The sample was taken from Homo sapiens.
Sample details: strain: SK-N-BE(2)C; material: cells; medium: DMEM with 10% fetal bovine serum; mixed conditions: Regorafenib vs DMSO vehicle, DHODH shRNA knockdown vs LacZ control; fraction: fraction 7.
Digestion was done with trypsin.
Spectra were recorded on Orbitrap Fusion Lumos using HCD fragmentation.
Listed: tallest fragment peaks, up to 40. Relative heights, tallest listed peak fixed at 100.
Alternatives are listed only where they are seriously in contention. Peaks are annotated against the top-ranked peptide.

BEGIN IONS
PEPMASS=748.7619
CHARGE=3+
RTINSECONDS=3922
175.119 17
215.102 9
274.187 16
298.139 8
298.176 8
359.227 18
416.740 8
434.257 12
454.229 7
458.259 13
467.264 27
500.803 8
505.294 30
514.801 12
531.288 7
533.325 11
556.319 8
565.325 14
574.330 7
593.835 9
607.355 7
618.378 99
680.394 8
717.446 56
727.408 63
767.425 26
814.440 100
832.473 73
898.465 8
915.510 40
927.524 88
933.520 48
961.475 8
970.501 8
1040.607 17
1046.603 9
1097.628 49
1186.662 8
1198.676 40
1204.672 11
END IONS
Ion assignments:
175.12  y1
215.10  internal VD
274.19  y2
298.18  internal LSP
434.26  b1
454.23  internal PVQE
505.29  b2
531.29  y4
618.38  b3
717.45  b4
727.41  y6
814.44  y7
832.47  b5
915.51  b6-H2O
927.52  y8
933.52  b6
1040.61  y9
1046.60  b7
1097.63  y10
1186.66  b9-H2O
1198.68  y11
1204.67  b9
Hits:
- (tmtpro)-EALVDTLTGILSPVQEVR (99%)
Elemental formula: C93[13C]7H171N23[15N]2O32; Theoretical neutral mass: 2243.2698 Da; Error: -2.6 ppm; Explained intensity: 80%; Backbone bonds with an ion: 15 of 17; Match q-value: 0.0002; Neutral mass: 2243.264 Da; Residues the ladder does not order: P13-V14, Q15-E16